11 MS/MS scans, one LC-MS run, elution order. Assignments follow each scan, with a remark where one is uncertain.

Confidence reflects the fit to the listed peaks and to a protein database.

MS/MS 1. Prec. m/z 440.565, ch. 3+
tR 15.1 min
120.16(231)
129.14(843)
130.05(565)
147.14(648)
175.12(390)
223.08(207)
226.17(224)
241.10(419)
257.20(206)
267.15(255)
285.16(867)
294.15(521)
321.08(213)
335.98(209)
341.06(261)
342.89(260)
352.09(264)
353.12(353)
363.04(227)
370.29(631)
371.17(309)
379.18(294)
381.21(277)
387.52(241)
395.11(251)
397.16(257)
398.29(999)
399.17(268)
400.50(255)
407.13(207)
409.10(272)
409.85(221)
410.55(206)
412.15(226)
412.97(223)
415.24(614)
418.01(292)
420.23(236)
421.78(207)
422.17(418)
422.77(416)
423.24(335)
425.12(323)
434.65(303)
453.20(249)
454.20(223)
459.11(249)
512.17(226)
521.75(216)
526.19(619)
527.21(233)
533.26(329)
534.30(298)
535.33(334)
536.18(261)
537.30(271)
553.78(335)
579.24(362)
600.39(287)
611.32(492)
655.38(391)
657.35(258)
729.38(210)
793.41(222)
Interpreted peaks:
y1 +K	147.14
y2 +M[Oxidation]	294.15
y3 +L	407.13
y4 +Q	535.33
y6 +EE	793.41
y6²⁺	397.16
b2 +RQ	285.16
b3 +L	398.29
b4 +Q	526.19
b5 +E	655.38
b2-H2O	267.15
b3-NH3	381.21
a2	257.20
a3	370.29
a1 or y1-H2O	129.14
b3 isotope	399.17
b4 isotope	527.21
Best candidate: RQLQEEQLM[Oxidation]K picked at isotope +1
Chance of being right: 99%
Theoretical neutral mass: 1317.6711 Da; Share of listed intensity explained: 36%; Protein: Actin-binding LIM protein 1 (ABLIM1, O14639)

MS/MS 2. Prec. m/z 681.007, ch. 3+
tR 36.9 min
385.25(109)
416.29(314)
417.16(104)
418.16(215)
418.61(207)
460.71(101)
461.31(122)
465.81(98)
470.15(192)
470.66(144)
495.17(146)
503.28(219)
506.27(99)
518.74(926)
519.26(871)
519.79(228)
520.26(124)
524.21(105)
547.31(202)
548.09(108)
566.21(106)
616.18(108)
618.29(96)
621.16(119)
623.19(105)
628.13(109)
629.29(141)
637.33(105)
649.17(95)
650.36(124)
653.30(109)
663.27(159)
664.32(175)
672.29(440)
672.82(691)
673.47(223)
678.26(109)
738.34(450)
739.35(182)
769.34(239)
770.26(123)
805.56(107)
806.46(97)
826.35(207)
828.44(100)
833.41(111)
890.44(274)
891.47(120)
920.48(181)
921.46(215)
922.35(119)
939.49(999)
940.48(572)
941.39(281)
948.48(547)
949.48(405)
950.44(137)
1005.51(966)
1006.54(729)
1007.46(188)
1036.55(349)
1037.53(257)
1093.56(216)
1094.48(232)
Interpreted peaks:
y4	416.29
y7 +AGQ	672.29
y8 +P	769.34
y8²⁺	385.25
y9 +G	826.35
y10 +P[Oxidation]	939.49
y11 +P	1036.55
y11²⁺	518.74
y12 +G	1093.56
y12²⁺	547.31
b8	738.34
b10 +PI	948.48
b11 +G	1005.51
b11²⁺	503.28
b20²⁺	890.44
y10-H2O	921.46
b7-NH3	664.32
a7	653.30
a10	920.48
y4 isotope	417.16
b8 isotope	739.35
y8 isotope	770.26
y10-H2O isotope	922.35
y10 isotope	940.48
b10 isotope	949.48
b11 isotope	1006.54
y11 isotope	1037.53
Best candidate: DGPRGPTGPIGPP[Oxidation]GPAGQPGDK
Chance of being right: 40%

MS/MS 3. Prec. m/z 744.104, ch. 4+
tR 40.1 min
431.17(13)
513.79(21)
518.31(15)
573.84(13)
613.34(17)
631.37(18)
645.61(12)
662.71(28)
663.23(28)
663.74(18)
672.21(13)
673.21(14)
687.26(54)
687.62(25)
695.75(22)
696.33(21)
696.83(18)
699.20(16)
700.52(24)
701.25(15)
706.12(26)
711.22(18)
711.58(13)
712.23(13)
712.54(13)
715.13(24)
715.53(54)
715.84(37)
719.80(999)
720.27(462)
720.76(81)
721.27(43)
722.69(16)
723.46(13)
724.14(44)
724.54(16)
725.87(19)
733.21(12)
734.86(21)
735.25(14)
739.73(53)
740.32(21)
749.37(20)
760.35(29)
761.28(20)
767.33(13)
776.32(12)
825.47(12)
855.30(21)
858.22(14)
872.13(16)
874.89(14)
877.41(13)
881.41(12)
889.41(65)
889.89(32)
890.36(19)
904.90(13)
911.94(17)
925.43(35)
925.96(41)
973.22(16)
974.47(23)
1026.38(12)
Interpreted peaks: no ion series assigned
Best candidate: no peptide assigned

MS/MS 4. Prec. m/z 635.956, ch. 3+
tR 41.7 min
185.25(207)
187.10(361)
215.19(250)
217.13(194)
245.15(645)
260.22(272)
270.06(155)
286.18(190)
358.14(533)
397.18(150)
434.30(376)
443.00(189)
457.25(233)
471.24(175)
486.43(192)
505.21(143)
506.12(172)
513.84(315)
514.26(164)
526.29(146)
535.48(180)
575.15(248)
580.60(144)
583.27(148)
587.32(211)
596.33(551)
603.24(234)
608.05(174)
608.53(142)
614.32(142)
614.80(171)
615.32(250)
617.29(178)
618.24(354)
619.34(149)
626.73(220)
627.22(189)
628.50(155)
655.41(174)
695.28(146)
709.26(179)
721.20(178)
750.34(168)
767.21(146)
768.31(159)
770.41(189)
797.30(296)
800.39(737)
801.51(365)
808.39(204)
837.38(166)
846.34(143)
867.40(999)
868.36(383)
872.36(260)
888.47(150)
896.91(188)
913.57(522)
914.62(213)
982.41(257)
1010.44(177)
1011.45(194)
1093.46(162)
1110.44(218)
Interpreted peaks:
y2 +LK	260.22
y3 +H	397.18
y4 +E	526.29
y5 +E	655.41
y6 +D	770.41
y7 +P	867.40
y7²⁺	434.30
y8 +D	982.41
y9 +Q	1110.44
y12²⁺ +EFM[Oxidation]	767.21
y14²⁺ +GT	846.34
y15²⁺ +T	896.91
b2 +LT	215.19
b11²⁺	626.73
y9-NH3	1093.46
b11-H2O²⁺	617.29
a2	187.10
a7	768.31
y7 isotope	868.36
Best candidate: LTGTEFM[Oxidation]QDPDEEHLK
Chance of being right: 99%
Theoretical neutral mass: 1904.8462 Da; Share of listed intensity explained: 31%; Protein: PDZ and LIM domain protein 7 (PDLIM7, Q9NR12)

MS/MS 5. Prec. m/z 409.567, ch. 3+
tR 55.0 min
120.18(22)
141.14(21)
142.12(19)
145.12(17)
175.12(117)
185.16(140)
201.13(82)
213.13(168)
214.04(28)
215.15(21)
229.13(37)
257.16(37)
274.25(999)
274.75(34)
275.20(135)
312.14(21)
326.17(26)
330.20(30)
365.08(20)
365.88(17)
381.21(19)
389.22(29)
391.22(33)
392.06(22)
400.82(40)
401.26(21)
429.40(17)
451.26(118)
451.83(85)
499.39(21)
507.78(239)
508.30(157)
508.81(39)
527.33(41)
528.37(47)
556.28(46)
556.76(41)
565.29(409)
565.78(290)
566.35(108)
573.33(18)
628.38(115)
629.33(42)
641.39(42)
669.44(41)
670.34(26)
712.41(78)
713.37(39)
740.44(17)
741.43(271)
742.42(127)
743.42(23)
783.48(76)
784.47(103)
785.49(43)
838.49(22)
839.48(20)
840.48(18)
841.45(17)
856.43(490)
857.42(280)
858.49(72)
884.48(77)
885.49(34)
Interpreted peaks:
y1 +R	175.12
y2 +V	274.25
y3 +D	389.22
y7²⁺	400.82
y8²⁺ +T	451.26
y9²⁺ +L	507.78
y10²⁺ +D	565.29
b2 +PD	213.13
b3 +L	326.17
b8	838.49
y2-NH3	257.16
y4-NH3	528.37
a2	185.16
Best candidate: PDLTAALRDVR
Chance of being right: 99%
Theoretical neutral mass: 1225.6779 Da; Share of listed intensity explained: 41%; Protein: Vimentin (VIM, P08670)

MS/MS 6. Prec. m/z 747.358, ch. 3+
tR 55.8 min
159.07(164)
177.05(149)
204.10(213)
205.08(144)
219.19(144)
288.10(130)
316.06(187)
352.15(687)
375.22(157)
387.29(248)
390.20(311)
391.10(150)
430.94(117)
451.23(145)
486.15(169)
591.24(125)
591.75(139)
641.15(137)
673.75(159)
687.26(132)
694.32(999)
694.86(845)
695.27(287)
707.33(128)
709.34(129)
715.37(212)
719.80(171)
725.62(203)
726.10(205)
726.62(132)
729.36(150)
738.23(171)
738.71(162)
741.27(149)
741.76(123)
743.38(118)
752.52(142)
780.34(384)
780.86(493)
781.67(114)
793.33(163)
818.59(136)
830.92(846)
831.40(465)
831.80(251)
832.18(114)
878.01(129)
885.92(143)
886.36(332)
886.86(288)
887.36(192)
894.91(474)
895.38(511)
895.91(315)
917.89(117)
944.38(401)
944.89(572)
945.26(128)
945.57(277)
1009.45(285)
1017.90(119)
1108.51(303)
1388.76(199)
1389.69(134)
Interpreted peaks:
y2 +GK	204.10
y3 +W	390.20
y8	818.59
y13³⁺	430.94
y14²⁺ +P	694.32
y16²⁺ +GD	780.86
y17²⁺ +T	830.92
y18²⁺ +Q	895.38
y19²⁺ +V	944.89
y20²⁺ +M[Oxidation]	1017.90
b3 +GFM[Oxidation]	352.15
b4 +V	451.23
y6-NH3	687.26
a2	177.05
a7	709.34
precursor-H2O³⁺	741.27
immonium W	159.07
Best candidate: GFM[Oxidation]VQTGDPTGTGRGGNSIWGK picked at isotope +1
Chance of being right: 90%
Theoretical neutral mass: 2238.0488 Da; Share of listed intensity explained: 37%; Protein: Peptidyl-prolyl cis-trans isomerase-like 3 (PPIL3, Q9H2H8)

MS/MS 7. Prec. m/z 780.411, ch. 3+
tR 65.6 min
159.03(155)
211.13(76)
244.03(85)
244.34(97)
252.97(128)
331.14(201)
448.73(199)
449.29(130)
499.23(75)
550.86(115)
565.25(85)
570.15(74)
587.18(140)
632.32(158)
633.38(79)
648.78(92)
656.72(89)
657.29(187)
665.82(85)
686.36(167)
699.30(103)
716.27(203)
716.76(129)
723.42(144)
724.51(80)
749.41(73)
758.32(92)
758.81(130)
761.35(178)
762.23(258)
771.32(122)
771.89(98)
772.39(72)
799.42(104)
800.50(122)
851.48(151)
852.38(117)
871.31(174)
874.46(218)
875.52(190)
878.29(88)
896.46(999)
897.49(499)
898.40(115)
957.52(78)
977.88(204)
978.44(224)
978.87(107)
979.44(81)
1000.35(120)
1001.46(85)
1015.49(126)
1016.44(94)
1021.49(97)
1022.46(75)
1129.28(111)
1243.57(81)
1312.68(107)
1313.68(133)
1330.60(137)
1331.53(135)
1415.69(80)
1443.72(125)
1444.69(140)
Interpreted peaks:
y5	587.18
y6 +V	686.36
y7 +L	799.42
y8 +P	896.46
y8²⁺	448.73
b7	800.50
b9 +TN	1015.49
b10²⁺ +L	565.25
b11 +D	1243.57
b12 +S	1330.60
b12²⁺	665.82
b13 +L	1443.72
b14²⁺ +P	771.32
y5-NH3	570.15
b9-H2O²⁺	499.23
a13	1415.69
y8 isotope	897.49
b9 isotope	1016.44
b12 isotope	1331.53
b13 isotope	1444.69
Best candidate: SSLNLRETNLDSLPLVDTHSK
Chance of being right: 90%
Theoretical neutral mass: 2338.2129 Da; Share of listed intensity explained: 39%; Protein: Vimentin (VIM, P08670)

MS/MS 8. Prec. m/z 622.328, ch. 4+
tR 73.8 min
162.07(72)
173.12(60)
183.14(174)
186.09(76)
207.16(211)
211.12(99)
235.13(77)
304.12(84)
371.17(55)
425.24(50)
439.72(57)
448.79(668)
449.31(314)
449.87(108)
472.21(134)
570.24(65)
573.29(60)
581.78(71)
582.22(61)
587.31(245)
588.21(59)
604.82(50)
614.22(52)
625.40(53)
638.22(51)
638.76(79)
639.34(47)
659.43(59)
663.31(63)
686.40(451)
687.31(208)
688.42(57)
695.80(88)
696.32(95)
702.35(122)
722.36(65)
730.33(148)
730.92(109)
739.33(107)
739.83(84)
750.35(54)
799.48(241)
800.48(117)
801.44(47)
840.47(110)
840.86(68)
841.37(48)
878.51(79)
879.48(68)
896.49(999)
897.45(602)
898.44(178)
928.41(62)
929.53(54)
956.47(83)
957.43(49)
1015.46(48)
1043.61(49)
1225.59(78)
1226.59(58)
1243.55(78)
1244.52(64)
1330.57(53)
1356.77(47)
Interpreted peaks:
y3 +HSK	371.17
y3²⁺	186.09
y4 +T	472.21
y5 +D	587.31
y6 +V	686.40
y7 +L	799.48
y8 +P	896.49
y8²⁺	448.79
b2 +FS	235.13
b10²⁺	581.78
b12²⁺ +LD	696.32
b13²⁺ +S	739.33
y5-NH3	570.24
y8-H2O	878.51
b3-H2O	304.12
b13-H2O²⁺	730.33
a2	207.16
y5 isotope	588.21
y6 isotope	687.31
y8 isotope	897.45
Best candidate: FSSLNLRETNLDSLPLVDTHSK
Chance of being right: 99%
Theoretical neutral mass: 2485.2813 Da; Share of listed intensity explained: 58%; Protein: Vimentin (VIM, P08670)

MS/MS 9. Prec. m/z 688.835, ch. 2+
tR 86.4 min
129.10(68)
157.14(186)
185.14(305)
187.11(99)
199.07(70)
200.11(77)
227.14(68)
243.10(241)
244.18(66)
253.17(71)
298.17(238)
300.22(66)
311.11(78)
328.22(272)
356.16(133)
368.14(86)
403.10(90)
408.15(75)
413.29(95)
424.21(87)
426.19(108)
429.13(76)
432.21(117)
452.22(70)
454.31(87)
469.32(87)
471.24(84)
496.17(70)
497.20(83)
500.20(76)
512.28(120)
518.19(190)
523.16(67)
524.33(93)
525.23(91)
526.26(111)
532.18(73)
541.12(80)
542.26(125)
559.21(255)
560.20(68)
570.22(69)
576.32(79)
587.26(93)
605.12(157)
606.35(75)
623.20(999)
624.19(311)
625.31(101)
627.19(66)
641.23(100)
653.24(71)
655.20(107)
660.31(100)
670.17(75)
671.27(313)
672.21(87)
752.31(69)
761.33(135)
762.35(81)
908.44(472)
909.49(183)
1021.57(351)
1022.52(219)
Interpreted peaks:
y3 +M[Oxidation]DS	368.14
y5 +GT	526.26
y6 +P	623.20
y7 +E	752.31
b2 +AI	185.14
b3 +L	298.17
b5 +VD	512.28
b9	908.44
a2	157.14
y6 isotope	624.19
b9 isotope	909.49
Best candidate: AILVDLEPGTM[Oxidation]DS
Chance of being right: 98%
Theoretical neutral mass: 1375.6541 Da; Share of listed intensity explained: 35%

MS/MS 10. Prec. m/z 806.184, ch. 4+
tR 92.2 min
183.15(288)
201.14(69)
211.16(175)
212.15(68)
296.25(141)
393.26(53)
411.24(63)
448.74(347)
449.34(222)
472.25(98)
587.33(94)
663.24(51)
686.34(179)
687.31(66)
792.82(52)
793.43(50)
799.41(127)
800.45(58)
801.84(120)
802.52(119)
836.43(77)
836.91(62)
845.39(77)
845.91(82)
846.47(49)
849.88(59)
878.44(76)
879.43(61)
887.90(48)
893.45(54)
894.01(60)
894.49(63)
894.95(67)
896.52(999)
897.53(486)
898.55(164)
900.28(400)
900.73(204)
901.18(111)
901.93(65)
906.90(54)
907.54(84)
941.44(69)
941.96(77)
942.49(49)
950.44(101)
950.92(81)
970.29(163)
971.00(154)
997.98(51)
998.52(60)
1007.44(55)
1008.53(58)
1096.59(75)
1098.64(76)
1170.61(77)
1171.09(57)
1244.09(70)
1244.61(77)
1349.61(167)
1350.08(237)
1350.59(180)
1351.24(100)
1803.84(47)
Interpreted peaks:
y4	472.25
y5 +D	587.33
y6 +V	686.34
y7 +L	799.41
y8 +P	896.52
y8²⁺	448.74
y10 +SL	1096.59
y21²⁺	1170.61
y22²⁺ +F	1244.61
y24²⁺ +PN	1350.08
y24³⁺	900.28
b2 +IS	201.14
b4 +LP	411.24
y8-H2O	878.44
b2-H2O	183.15
b3-H2O	296.25
b4-H2O	393.26
y17²⁺ or y26³⁺	970.29
precursor-H2O⁴⁺	801.84
y6 isotope	687.31
y7 isotope	800.45
y8 isotope	897.53
Best candidate: ISLPLPNFSSLNLRETN[Deamidated]LDSLPLVDTHSK
Chance of being right: 65%
Close rivals: ISLPLPNFSSLN[Deamidated]LRETNLDSLPLVDTHSK (prob. 10%)

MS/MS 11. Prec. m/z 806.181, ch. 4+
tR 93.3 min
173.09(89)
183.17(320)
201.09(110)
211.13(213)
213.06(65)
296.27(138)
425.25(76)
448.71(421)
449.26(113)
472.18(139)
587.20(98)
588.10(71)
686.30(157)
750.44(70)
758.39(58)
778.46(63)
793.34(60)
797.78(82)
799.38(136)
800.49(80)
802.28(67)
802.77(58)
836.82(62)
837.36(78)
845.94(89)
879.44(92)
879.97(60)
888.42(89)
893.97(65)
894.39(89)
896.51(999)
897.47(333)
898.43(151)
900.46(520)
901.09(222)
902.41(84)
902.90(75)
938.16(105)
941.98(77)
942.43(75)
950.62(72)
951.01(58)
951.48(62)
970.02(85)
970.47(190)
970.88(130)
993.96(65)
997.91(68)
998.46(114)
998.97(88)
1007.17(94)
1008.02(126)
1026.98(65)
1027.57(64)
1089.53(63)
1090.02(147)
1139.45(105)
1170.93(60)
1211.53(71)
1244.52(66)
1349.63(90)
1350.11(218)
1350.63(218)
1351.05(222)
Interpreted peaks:
y4	472.18
y5 +D	587.20
y6 +V	686.30
y7 +L	799.38
y8 +P	896.51
y8²⁺	448.71
y11 +DSL	1211.53
y17²⁺	970.02
y18²⁺ +N	1026.98
y24²⁺	1350.11
y24³⁺	900.46
y25³⁺ +L	938.16
y27³⁺ +LP	1008.02
b2 +IS	201.09
y8-NH3	879.44
b2-H2O	183.17
a2	173.09
y7 isotope	800.49
y8 isotope	897.47
Best candidate: ISLPLPNFSSLNLRETN[Deamidated]LDSLPLVDTHSK
Chance of being right: 40%
Close rivals: ISLPLPNFSSLN[Deamidated]LRETNLDSLPLVDTHSK (prob. 35%); ISLPLPN[Deamidated]FSSLNLRETNLDSLPLVDTHSK (prob. 5%)
Protein: Vimentin (VIM, P08670)

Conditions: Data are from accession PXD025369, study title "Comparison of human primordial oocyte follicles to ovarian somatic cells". This one is from Homo sapiens. Experimental condition: clinical group: ovarian surgery patients. Proteolysis was carried out with trypsin. For these measurements the instrument was Orbitrap Eclipse and fragmentation was done by HCD. Fragment tolerance: 0.5 m/z.